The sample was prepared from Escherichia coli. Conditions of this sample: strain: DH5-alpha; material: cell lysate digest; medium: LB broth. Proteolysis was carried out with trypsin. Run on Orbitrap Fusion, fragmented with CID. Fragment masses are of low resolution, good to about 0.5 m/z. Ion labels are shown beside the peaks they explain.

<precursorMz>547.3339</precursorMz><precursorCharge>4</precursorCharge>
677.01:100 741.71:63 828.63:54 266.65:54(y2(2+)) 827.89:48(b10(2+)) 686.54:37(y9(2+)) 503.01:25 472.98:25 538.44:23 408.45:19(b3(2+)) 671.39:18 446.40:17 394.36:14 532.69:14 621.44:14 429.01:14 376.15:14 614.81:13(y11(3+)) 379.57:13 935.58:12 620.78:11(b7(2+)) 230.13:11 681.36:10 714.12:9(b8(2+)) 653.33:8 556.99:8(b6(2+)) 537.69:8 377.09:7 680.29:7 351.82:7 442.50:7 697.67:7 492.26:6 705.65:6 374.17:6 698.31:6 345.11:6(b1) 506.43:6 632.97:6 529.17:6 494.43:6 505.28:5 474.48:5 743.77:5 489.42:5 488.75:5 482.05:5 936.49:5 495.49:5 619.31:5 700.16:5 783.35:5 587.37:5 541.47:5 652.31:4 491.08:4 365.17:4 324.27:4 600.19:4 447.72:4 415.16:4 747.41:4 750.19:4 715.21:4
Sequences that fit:
  (+229.16)-DK(+229.16)IPAEQWLDK(+229.16)R - almost certain, 99%
Molecular formula: C91[13C]12H167N22[15N]3O26
Calculated mass: 2185.2828 Da
Share of listed intensity explained: 24%
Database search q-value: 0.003
From protein: Protein/nucleic acid deglycase 3 (yajL, Q46948)
Protein positions: 132-143
Observed mass: 2185.306 Da
Residues the ladder does not order: K2-I3, P4-E6, L9-D10, K11-R12